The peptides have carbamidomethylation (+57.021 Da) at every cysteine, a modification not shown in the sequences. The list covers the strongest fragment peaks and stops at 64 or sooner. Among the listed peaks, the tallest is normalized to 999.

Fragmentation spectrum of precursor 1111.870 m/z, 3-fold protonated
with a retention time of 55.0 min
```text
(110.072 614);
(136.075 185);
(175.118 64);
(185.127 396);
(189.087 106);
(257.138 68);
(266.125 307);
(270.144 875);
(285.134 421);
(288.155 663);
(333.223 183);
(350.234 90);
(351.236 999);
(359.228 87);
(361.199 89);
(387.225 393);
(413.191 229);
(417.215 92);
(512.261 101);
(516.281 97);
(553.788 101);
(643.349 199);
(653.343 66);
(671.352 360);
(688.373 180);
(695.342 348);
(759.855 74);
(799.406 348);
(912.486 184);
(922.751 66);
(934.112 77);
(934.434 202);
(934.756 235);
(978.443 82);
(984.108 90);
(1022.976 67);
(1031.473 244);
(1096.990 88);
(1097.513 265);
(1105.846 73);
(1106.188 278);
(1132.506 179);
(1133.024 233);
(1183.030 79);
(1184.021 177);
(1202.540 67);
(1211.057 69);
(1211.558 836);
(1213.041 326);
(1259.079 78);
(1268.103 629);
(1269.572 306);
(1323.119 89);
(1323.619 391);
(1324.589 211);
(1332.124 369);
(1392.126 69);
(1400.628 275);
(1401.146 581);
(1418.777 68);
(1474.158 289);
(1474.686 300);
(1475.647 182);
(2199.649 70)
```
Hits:
1) TSVVFHQLGTAMPMSVEEGPECQGPVVDR(+10.01)R(+10.01) [very strong]
Modified residues: a heavy SILAC label on R29 and a heavy SILAC label on R30; Elemental formula: C128[13C]12H225N33[15N]8O46S3; Calculated mass: 3332.5855 Da; Bond coverage: 15 of 29; Protein: DNA-directed RNA polymerase I subunit RPA12 (POLR1H, Q9P1U0); Protein positions: 57-86; Organism: Homo sapiens
Peak identities:
110.072: immonium H
185.127: y1
189.087: b2
257.138: internal FH-28
266.125: internal HQ
270.144: b3-18
285.134: internal FH
288.155: b3
333.223: y2-18
351.236: y2
359.228: a4
387.225: b4
413.191: internal FHQ
512.261: internal VFHQ
516.281: b5-18
553.788: y9(2+)
653.343: b6-18
671.352: b6
695.342: y12(2+)
759.855: y13(2+)
799.406: b7
912.486: b8
1022.976: y18-17(2+)
1031.473: y18(2+)
1096.990: y19(2+)
1105.846: precursor-18(3+)
1106.188: precursor-17(3+)
1132.506: y20(2+)
1183.030: y21(2+)
1202.540: y22-18(2+)
1211.558: y22(2+)
1259.079: y23-18(2+)
1268.103: y23(2+)
1323.119: y24-18(2+)
1323.619: y24-17(2+)
1332.124: y24(2+)
1392.126: y25-17(2+)

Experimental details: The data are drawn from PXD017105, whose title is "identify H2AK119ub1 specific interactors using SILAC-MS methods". The sample comes from Homo sapiens. The sample: strain: HEK293T; material: nuclear extract pull-down; extract: mononucleosome pull-down, in-gel digest; bait: H2AK119ub1 mononucleosome and unmodified H2A mononucleosome mixed. Proteolytic enzyme: trypsin. The instrument was Q Exactive, and the fragmentation method was HCD.